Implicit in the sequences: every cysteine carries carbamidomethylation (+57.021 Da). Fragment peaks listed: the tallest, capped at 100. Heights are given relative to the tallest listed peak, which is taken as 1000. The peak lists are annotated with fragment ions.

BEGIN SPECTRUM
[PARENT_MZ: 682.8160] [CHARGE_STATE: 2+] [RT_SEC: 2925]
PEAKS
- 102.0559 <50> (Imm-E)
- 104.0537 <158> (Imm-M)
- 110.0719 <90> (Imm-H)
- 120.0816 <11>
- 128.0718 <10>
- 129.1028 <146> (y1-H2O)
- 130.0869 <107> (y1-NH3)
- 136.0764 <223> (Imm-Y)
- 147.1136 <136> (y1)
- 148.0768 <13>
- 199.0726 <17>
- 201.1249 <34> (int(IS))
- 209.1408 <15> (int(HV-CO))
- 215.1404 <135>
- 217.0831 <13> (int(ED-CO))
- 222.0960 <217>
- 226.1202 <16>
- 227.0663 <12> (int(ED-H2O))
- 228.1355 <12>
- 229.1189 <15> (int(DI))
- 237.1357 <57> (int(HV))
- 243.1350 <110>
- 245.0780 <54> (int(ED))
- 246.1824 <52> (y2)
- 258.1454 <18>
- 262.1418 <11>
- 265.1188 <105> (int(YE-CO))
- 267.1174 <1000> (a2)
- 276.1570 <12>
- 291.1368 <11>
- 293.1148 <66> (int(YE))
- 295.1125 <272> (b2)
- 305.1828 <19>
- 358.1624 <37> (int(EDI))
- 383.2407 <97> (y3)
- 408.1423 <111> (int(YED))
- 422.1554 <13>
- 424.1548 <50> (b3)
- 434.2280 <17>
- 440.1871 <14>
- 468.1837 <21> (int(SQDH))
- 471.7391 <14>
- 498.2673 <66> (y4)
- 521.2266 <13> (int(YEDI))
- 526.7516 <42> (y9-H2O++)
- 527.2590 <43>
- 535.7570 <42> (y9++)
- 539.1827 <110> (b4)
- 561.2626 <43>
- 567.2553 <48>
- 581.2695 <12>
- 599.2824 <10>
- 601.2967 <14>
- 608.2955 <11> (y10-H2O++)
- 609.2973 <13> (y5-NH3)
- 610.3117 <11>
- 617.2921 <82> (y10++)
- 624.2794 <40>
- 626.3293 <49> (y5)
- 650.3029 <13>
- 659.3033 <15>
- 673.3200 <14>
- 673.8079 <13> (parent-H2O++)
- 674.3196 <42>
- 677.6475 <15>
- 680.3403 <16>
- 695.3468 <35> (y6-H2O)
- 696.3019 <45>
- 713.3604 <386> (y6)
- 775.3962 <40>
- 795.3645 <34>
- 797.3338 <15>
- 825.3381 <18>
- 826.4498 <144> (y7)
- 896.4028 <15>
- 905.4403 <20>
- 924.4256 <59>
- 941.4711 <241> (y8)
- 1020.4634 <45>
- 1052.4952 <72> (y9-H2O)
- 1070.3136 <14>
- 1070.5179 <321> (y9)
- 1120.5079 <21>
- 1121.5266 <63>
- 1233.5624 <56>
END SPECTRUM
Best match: MYEDISQDHVK
Posterior probability: 0.99
Alternatives: none found
Precursor error: +7.1 ppm
Bonds covered: 10 of 10
Protein's organism: Homo sapiens
Observed mass: 1363.617 Da
Order not shown by the fragments: none

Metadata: The material is from Homo sapiens. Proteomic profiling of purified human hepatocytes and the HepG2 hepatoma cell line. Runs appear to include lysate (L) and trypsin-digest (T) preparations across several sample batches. Sample details: method: Q Exactive, LC-MS/MS. Dissociation method: HCD.